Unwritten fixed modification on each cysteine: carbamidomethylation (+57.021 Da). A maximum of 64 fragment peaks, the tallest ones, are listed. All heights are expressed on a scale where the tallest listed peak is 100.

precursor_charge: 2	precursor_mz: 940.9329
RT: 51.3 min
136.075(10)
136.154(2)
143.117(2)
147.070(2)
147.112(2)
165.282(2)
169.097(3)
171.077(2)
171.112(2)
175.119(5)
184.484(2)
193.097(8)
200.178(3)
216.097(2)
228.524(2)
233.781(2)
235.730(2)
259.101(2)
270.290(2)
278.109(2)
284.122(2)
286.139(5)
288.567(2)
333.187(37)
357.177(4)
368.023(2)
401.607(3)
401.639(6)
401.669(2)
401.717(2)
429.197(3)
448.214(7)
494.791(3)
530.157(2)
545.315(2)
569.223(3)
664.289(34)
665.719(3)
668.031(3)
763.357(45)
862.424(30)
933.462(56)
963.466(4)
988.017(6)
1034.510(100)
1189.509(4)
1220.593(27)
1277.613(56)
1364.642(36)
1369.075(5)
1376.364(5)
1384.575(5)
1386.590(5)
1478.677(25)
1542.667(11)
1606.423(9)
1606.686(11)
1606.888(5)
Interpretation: VDSTNSGWTAVVSEDGTR (high)
Modifications: none
Calculated mass: 1879.8548 Da
Explained intensity: 75%
Cleavages seen: 12 of 17
Protein match: Formin binding protein and related proteins (A0A3Q0KHD4)
Protein positions: 549-566
Protein's organism: Schistosoma mansoni
Precursor neutral mass: 1879.851 Da
Order not fixed by the main ion series: V1-T4, S13-E14, G16-T17
Fragment assignments: 143.117 (internal AV-CO), 171.112 (internal AV), 175.119 (y1), 216.097 (internal TN), 259.101 (internal NSG), 284.122 (b3-H2O), 333.187 (y3), 448.214 (y4), 664.289 (y6), 763.357 (y7), 862.424 (y8), 933.462 (y9), 1034.510 (y10), 1220.593 (y11), 1277.613 (y12), 1364.642 (y13), 1478.677 (y14)

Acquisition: Organism(s): Schistosoma mansoni. Sample details: material: esophageal fragment of adult worm; time: adult, 45 days after mouse infection. For digestion, trypsin was used. Instrument used: Q Exactive HF.